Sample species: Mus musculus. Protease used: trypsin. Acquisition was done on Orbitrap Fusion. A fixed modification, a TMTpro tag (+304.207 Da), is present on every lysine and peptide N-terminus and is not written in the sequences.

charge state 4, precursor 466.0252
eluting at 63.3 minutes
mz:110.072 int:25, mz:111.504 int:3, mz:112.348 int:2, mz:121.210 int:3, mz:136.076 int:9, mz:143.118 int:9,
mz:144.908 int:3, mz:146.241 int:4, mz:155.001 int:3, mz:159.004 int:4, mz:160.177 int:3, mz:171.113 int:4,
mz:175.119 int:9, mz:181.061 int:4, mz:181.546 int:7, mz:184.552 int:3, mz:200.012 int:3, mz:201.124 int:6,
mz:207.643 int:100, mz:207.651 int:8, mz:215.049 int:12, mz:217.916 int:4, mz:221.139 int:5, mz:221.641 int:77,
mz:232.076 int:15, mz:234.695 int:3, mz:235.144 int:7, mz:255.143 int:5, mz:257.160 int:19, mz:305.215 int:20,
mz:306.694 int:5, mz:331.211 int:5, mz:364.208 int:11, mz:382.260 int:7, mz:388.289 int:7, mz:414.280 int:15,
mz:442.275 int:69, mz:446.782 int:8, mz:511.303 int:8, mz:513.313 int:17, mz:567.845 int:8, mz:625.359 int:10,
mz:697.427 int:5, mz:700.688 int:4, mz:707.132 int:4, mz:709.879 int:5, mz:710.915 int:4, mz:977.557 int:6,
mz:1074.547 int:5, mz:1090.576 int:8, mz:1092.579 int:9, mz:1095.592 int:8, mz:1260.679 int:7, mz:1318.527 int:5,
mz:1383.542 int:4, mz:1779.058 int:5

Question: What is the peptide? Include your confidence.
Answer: HAVDIEEKGVR 0.99

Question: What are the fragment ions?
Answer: 110.072 (Imm-H) | 143.118 (int(AV-CO)) | 171.113 (int(AV)) | 175.119 (y1) | 221.641 (b1++) | 257.160 (b2++) | 305.215 (tag ion) | 306.694 (b3++) | 331.211 (y3) | 364.208 (b4++) | 382.260 (y4++) | 414.280 (a1) | 442.275 (b1) | 446.782 (y5++) | 511.303 (y6++) | 513.313 (b2) | 567.845 (y7++) | 625.359 (y8++)

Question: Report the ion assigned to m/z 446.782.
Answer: m/z 446.782 is assigned as y5++, that is, the last 5 residues (EKGVR), charge 2+.

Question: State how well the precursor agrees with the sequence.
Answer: By calculation the m/z is 466.0251, which means an error of +0.1 ppm.

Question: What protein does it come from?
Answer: Septin-4 (Septin4, P28661), residues 191 to 201.